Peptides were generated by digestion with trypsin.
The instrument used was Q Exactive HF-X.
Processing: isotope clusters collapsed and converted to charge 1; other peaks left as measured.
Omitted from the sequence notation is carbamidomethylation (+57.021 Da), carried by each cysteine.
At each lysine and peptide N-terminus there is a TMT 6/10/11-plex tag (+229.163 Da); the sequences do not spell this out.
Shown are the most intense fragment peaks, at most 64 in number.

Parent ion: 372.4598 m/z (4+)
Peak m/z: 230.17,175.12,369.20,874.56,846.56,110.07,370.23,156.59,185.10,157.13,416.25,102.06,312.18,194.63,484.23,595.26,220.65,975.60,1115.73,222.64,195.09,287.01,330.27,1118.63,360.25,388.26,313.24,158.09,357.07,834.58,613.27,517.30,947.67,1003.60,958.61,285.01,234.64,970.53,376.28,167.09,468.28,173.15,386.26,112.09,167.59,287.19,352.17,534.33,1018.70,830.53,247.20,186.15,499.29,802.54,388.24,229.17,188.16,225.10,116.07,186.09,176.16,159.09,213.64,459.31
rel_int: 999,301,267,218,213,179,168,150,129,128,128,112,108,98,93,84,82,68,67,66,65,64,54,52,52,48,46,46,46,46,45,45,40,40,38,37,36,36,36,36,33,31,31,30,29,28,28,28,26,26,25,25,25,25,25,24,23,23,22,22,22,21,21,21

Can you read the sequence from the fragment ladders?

With m/z 372.4598 and charge 4+, the precursor has a neutral mass of 1485.810 Da.

y ions in order from the C-terminus, measured from water plus a proton (19.018):
y1 175.12: +156.10 = R
y2 312.18: +137.06 = H
y3 369.20: +57.02 = G
y4 484.23: +115.03 = D
y5 613.27: +129.04 = E
y6 970.53: +357.26 = K(+229.16)
Remaining mass between the last y ion and MH+: 516.29 = a gap consistent with M + R, or T + W, after taking off the terminal +229.16

b series, N-terminal end first, starting from the mass of a proton (1.007):
b1 416.25: +415.24 = W with the terminal +229.16
b2 517.30: +101.05 = T
b3 874.56: +357.26 = K(+229.16)
b4 1003.60: +129.04 = E
b5 1118.63: +115.03 = D
Delta (MH+ - H2O - last b): 350.18 = residues left unassigned

matched_peptide = WTKEDGHR; calculated_mass = 1485.809 Da.

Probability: 99%
Assigned peaks: 102.06 immonium E; 110.07 immonium H; 112.09 immonium R-NH3; 156.59 y2 2+; 158.09 y1-NH3; 159.09 immonium W; 167.09 int. GH-CO; 175.12 y1; 185.10 y3 2+; 195.09 int. GH; 230.17 cleaved tag; 312.18 y2; 352.17 y3-NH3; 369.20 y3; 388.26 a1; 416.25 b1; 459.31 int. TK; 484.23 y4; 499.29 b2-H2O; 517.30 b2; 595.26 y5-H2O; 613.27 y5; 846.56 a3; 874.56 b3; 970.53 y6; 975.60 a4; 1003.60 b4; 1118.63 b5